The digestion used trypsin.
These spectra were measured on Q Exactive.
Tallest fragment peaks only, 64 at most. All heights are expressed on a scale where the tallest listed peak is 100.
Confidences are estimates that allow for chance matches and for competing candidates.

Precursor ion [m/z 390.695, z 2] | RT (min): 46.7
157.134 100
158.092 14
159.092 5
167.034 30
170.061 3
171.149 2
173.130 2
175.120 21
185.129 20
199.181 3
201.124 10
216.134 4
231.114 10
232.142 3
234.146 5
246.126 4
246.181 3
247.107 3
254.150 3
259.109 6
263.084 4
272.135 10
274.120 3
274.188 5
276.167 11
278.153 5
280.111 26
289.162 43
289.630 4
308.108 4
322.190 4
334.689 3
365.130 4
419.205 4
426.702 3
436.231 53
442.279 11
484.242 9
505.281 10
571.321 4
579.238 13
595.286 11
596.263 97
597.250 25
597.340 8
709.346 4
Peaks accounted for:
175.12  y1 +R
232.14  y2 +G
289.16  y3 +G
436.23  y4 +F
596.26  y5 +C(+57.02)
709.35  y6 +L
185.13  b2 +AL
158.09  y1-NH3
272.14  y3-NH3
419.21  y4-NH3
579.24  y5-NH3
157.13  a2
246.13  int LC(+57.02)-CO
274.12  int LC(+57.02)
280.11  int C(+57.02)F-CO
308.11  int C(+57.02)F
365.13  int C(+57.02)FG
Matches:
1. ALC(+57.02)FGGR [0.99]
PTMs: carbamidomethylation on C3
Theoretical neutral mass: 779.3748 Da
Explained intensity: 67%
Bonds covered: 6 of 6
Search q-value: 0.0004